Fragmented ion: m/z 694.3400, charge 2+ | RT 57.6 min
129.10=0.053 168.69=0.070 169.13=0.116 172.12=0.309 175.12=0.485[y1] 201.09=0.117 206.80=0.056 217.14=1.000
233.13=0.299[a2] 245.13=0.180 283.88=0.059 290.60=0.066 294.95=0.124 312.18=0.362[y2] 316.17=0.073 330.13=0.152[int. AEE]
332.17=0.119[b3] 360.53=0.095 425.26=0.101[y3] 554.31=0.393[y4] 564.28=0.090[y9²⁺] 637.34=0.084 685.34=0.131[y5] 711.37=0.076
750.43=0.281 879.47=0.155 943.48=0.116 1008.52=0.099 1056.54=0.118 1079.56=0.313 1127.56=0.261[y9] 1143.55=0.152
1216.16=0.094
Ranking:
* M[Oxidation]IAEEIMEIHR	70%
* MIAEEIM[Oxidation]EIHR	30%
The fragments leave the site open.
From protein: Basic helix-loop-helix ARNT-like protein 1 (BMAL1, O00327)
Neutral mass: 1386.665 Da

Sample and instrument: Sample: Homo sapiens. The peptides result from digestion with trypsin. Fragmented using HCD.